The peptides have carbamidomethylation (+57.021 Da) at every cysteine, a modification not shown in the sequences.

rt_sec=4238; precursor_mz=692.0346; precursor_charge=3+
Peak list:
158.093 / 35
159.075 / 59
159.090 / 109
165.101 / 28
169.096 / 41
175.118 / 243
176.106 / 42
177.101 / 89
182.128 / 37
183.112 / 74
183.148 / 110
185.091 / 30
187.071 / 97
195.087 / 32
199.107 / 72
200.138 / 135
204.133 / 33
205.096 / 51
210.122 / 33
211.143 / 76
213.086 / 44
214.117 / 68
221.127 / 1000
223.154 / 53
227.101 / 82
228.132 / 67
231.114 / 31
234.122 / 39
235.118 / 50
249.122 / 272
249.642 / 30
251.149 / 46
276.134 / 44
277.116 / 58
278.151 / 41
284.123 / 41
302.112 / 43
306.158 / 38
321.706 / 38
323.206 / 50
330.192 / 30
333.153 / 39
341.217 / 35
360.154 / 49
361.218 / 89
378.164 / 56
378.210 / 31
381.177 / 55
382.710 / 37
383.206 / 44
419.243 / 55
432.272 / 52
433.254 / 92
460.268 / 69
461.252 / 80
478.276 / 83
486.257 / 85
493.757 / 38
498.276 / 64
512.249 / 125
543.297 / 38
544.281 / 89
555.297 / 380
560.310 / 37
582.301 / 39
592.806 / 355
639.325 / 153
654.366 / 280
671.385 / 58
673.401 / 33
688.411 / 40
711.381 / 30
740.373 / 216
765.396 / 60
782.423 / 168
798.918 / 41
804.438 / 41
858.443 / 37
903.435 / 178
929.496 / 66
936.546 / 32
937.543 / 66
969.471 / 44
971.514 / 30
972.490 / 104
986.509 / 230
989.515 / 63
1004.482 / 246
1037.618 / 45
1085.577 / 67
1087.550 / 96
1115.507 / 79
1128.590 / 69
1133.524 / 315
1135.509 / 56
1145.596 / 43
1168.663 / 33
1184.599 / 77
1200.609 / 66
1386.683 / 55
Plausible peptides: {"QVLHPLWDVGFQVGHSVR": "firm"}
Modified residues: none
Elemental formula: C96H144N28O24
Calculated mass: 2073.0908 Da
Error: -4.3 ppm
Backbone bonds with an ion: 14 of 17
Source protein: Bifunctional uridylyltransferase/uridylyl-removing enzyme (glnD, A0A0K2GAR8)
Protein positions: 115-132
Protein's organism: Nitrospira moscoviensis
Order not fixed by the main ion series: Q1-V2, P5-L6, S16-V17
Annotated peaks: 158.09 (y1-NH3) | 159.09 (imm. W) | 175.12 (y1) | 200.14 (a2) | 210.12 (b2-H2O) | 228.13 (b2) | 249.64 (y4²⁺) | 278.15 (y5²⁺) | 323.21 (b3-H2O) | 333.15 (internal GFQ) | 341.22 (b3) | 361.22 (y3) | 382.71 (y7-H2O²⁺) | 383.21 (y7-NH3²⁺) | 460.27 (b4-H2O) | 461.25 (b4-NH3) | 478.28 (b4) | 486.26 (b8-H2O²⁺) | 493.76 (y9²⁺) | 498.28 (y4) | 512.25 (internal PLWD) | 543.30 (y10²⁺) | 555.30 (y5) | 654.37 (y6) | 671.39 (b6-NH3) | 688.41 (b6) | 765.40 (y7-NH3) | 782.42 (y7) | 798.92 (y14²⁺) | 858.44 (y15-H2O²⁺) | 929.50 (y8) | 971.51 (b8-H2O) | 972.49 (b8-NH3) | 986.51 (y9) | 989.52 (b8) | 1085.58 (y10) | 1128.59 (b10-NH3) | 1145.60 (b10) | 1200.61 (y11) | 1386.68 (y12)
Probable co-eluting peptide: TFETYTGYLMR, charge 2, m/z 691.32; its peaks: 249.12 (b2) | 306.16 (y2) | 378.16 (b3) | 419.24 (y3) | 582.30 (y4) | 639.33 (y5) | 740.37 (y6) | 903.44 (y7) | 1004.48 (y8) | 1133.52 (y9)

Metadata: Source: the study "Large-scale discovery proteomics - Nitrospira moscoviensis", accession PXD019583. The sample under study is from Nitrospira moscoviensis. The peptides result from digestion with trypsin. Acquisition was done on Q Exactive.